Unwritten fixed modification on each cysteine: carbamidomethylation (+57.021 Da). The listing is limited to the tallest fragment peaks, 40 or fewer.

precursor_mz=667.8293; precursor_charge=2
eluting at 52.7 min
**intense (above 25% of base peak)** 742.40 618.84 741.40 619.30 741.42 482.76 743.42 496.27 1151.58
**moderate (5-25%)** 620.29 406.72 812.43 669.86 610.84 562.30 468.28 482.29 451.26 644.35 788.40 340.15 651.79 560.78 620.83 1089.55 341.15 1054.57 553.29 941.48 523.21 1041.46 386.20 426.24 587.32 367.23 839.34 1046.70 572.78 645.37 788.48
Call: LS(+79.97)LEAPGPAPFR 99%
Formula: C58H92N15O19P | Calculated monoisotopic mass: 1333.6432 Da | Matched intensity: 34% | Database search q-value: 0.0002
Interpreted peaks: 406.72 y8++, 496.27 b5-H3PO4+, 523.21 b4+, 562.30 y11-H3PO4++, 587.32 y5+, 618.84 precursor-H3PO4++, 644.35 y6+, 741.40 y7+, 812.43 y8+, 941.48 y9+, 1054.57 y10+

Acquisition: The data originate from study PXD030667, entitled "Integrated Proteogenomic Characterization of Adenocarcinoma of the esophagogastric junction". The sample comes from Homo sapiens. Peptides were produced with trypsin as the protease. Acquisition was done on autoflex.